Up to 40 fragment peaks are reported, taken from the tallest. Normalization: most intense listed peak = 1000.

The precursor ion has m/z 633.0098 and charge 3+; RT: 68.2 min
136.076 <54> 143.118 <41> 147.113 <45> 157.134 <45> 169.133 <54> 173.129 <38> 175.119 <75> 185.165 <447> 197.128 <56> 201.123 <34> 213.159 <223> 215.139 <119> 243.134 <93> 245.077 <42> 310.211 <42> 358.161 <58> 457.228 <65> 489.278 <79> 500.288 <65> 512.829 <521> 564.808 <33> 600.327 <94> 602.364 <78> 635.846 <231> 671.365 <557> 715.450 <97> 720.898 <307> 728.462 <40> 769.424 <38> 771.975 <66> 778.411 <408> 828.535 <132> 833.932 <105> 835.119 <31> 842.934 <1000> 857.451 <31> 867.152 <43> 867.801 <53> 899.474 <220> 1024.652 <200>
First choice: VLEDVAAAEQGLRELQR, probability 99%
Theoretical neutral mass: 1896.0065 Da | Matched intensity: 70% | Cleavages seen: 10 of 16 | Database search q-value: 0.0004 | Protein: Death-associated protein kinase 3 (Dapk3, O54784) | Residues: 323-339 | Stretches of unproven order: Q10-Q16
Assignments: 175.119: y(1) +R; 500.288: y(8)++; 564.808: y(9)++ +E; 600.327: y(10)++ +A; 635.846: y(11)++ +A; 671.365: y(12)++ +A; 720.898: y(13)++ +V; 778.411: y(14)++ +D; 842.934: y(15)++ +E; 899.474: y(16)++ +L; 213.159: b(2) +VL; 457.228: b(4) +ED; 833.932: y(15)-H2O++; 185.165: a(2); 215.139: int. LE-CO; 243.134: int. LE; 245.077: int. ED; 358.161: int. LED

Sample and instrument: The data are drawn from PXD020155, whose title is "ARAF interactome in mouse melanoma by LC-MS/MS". This sample is of Mus musculus origin. Sample conditions: strain: NRAS-mutated mouse melanoma cells; material: cultured melanoma cells; medium: HAM F-12 with 10% fetal bovine serum; extract: anti-ARAF immunoprecipitation, on-bead tryptic digest. The protease used was trypsin. Spectra were acquired by HCD fragmentation; the instrument was Q Exactive HF-X.